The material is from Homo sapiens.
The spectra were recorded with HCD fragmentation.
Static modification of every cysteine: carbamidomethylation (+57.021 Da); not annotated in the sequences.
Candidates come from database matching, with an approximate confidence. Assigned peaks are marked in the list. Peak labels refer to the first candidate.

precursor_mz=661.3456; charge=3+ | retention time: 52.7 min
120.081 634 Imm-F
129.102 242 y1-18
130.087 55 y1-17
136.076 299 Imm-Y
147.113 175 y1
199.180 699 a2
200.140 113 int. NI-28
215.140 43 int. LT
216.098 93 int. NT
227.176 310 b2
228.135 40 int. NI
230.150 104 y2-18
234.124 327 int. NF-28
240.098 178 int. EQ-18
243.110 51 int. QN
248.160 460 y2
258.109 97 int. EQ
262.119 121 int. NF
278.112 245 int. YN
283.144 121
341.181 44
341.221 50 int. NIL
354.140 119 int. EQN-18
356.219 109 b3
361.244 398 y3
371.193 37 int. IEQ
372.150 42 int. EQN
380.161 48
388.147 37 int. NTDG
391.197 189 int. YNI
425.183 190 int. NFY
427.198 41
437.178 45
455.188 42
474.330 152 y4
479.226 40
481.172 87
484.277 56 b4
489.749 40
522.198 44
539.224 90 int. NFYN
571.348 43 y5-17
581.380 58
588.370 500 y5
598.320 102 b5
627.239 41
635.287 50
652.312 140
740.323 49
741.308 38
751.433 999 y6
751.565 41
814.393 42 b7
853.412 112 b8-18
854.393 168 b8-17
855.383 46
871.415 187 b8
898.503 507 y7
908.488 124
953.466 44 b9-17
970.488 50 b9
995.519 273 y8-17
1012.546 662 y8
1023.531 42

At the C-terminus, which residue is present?
K, lysine.

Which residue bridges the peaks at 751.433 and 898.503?
A residue mass of 147.068, that of phenylalanine (F), matches the observed gap of 147.070.

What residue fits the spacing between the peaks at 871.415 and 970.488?
Measured gap 99.073 versus residue mass 99.068: a match to valine (V).

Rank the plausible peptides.
IIEQNTDGVNFYNILTK - 0.99

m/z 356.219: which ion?
m/z 356.219 is assigned as b3, that is, the first 3 residues (IIE), charge 1+.

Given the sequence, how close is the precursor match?
Theory gives m/z 661.3458; the error is then -0.3 ppm.